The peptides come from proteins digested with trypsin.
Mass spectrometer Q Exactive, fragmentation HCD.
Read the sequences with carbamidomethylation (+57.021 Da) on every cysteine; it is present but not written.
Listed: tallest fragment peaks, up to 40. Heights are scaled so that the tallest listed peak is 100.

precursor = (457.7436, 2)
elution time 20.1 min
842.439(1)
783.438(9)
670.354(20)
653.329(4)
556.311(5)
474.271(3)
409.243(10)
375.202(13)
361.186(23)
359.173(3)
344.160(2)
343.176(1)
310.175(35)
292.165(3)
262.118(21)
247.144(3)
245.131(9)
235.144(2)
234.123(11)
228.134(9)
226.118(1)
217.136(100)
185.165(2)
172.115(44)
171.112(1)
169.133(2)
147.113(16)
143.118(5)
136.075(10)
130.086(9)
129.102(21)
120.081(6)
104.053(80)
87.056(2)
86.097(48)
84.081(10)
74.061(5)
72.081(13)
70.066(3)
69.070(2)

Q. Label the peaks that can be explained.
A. 147.113 = y1 +K, 310.175 = y2 +Y, 409.243 = y3 +V, 556.311 = y4 +F, 670.354 = y5 +N, 783.438 = y6 +I, 245.131 = b2 +MI, 359.173 = b3 +N, 129.102 = y1-H2O, 130.086 = y1-NH3, 292.165 = y2-H2O, 653.329 = y5-NH3, 217.136 = a2, 228.134 = int IN, 234.123 = int NF-CO, 247.144 = int FV, 262.118 = int NF, 361.186 = int NFV, 375.202 = int INF, 474.271 = int INFV, 72.081 = imm. V, 84.081 = imm. K-NH3, 86.097 = imm. L/I, 87.056 = imm. N, 104.053 = imm. M, 120.081 = imm. F, 136.075 = imm. Y

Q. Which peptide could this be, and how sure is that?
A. MINFVYK
Conf.: 99%

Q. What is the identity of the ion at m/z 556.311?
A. That peak, m/z 556.311, is y4: the last 4 residues (FVYK), charge 1+.